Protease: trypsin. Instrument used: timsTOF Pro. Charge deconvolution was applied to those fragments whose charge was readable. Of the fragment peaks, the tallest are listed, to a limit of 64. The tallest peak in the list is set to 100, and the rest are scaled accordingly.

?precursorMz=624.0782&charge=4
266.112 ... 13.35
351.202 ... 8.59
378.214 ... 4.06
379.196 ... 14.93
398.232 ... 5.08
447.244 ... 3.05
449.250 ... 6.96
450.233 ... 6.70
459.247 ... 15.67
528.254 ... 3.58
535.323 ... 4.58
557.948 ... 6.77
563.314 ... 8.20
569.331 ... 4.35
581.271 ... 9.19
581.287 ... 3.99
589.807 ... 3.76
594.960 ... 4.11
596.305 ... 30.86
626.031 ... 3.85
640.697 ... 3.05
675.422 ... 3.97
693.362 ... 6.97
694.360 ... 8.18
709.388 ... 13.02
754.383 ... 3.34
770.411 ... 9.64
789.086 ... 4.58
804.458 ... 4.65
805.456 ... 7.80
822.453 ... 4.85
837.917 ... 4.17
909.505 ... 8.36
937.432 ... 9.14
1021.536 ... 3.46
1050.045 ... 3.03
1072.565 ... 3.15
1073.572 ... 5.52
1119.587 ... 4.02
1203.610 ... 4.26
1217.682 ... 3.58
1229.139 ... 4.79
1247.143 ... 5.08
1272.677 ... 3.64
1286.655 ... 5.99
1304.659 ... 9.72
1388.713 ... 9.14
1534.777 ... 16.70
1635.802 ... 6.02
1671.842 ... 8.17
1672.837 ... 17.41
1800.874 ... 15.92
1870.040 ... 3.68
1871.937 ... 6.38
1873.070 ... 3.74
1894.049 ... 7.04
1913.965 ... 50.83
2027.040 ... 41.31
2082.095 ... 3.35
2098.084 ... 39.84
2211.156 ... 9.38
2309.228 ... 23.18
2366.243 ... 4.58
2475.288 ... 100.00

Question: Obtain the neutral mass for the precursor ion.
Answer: By the relation M = (m/z − 1.00728) × 4, M is 2492.284 Da.

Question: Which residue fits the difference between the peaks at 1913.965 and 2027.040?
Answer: It works out to 113.075, which fits leucine or isoleucine (L/I) (residue mass 113.084).

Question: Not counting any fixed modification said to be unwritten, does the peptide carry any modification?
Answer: No.

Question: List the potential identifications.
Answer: QGPLAILEHFDTVYSILHHFR
ID confidence: 99%

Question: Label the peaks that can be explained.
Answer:
266.112 → b3-NH3
378.214 → b4-H2O
379.196 → b4-NH3
449.250 → b5-H2O
450.233 → b5-NH3
459.247 → y3
557.948 → y13(3+)
563.314 → b6-NH3
596.305 → y4
675.422 → b7-H2O
694.360 → y11(2+)
709.388 → y5
789.086 → y20(3+)
804.458 → b8-H2O
909.505 → y7
1072.565 → y8
1203.610 → b11-H2O
1272.677 → y10
1304.659 → b12-H2O
1534.777 → y12
1671.842 → b15
1800.874 → y14
1913.965 → y15
2027.040 → y16
2098.084 → y17
2211.156 → y18

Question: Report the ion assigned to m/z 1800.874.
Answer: The peak at m/z 1800.874 comes from y14, that is, the last 14 residues (EHFDTVYSILHHFR), charge 1+.

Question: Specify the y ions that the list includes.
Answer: y3, y4, y5, y7, y8, y10, y11, y12, y13, y14, y15, y16, y17, y18 and y20.

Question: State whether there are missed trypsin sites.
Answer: No.